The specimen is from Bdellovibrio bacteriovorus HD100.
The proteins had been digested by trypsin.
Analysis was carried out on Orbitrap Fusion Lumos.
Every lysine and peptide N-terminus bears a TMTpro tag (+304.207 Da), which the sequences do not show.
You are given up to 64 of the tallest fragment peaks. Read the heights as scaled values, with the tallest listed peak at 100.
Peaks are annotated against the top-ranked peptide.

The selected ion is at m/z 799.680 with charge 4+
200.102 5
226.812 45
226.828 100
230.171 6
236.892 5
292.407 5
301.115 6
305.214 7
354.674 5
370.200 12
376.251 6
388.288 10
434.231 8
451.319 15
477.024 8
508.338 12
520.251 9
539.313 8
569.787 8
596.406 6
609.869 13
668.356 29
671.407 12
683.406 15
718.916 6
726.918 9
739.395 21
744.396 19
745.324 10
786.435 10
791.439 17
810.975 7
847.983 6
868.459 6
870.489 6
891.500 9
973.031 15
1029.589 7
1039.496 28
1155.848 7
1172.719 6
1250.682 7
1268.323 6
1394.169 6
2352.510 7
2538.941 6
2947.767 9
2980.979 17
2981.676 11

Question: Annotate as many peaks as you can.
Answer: y1 at 451.319; y2 at 508.338; y3 at 671.407; y4 at 786.435; y5++ at 609.869; y6++ at 683.406; y7++ at 726.918; y8++ at 791.439; y9++ at 847.983; y10++ at 891.500; y11++ at 973.031; b1 at 376.251; b2 at 539.313; b3 at 668.356; b4 at 739.395; b7 at 1039.496; QGD internal at 301.115; intact tag at 305.214

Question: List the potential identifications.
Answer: AYEAQGDVLYSIESFKDYGK (0.99)

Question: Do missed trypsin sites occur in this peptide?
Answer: 1, after K16.